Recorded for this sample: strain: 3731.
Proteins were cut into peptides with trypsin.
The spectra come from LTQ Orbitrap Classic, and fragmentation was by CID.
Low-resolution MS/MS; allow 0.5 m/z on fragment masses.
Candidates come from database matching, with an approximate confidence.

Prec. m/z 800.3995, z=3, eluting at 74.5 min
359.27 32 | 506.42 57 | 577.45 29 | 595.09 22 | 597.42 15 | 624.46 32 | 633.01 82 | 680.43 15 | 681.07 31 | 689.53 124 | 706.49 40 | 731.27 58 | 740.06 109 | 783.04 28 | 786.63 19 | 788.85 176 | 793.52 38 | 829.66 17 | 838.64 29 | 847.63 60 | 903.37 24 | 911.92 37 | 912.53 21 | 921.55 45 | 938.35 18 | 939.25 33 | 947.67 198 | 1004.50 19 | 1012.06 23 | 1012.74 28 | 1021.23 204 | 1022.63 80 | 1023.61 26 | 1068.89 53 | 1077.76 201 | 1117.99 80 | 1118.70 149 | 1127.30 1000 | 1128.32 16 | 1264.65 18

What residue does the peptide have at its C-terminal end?
The residue is lysine (K).

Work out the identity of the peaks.
y3 at 359.27; y4 at 506.42; y5 at 577.45; y11-H2O²⁺ at 595.09; b11²⁺ at 633.01; b12²⁺ at 689.53; y6 at 706.49; b13²⁺ at 740.06; y7 at 793.52; b15-H2O²⁺ at 838.64; b15²⁺ at 847.63; b16²⁺ at 911.92; y8 at 921.55; b17²⁺ at 947.67; b18-H2O²⁺ at 1012.06; b18²⁺ at 1021.23; y9 at 1022.63; y9 13C at 1023.61; b19²⁺ at 1077.76; b20-H2O²⁺ at 1117.99; b20²⁺ at 1127.30; b11 at 1264.65

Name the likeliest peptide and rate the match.
NQNEHLNVEDALTQSEAFLVK (prob. 99%)

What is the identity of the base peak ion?
m/z 1127.30 is identified as b20²⁺, representing the first 20 residues (NQNEHLNVEDALTQSEAFLV), charge 2+.

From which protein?
Uncharacterized protein (BatF92_07420, A0A679H727), residues 16 to 36; number of other genes with the same peptide: 5.

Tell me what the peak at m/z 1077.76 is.
The m/z 1077.76 peak is b19²⁺, meaning the first 19 residues (NQNEHLNVEDALTQSEAFL), charge 2+.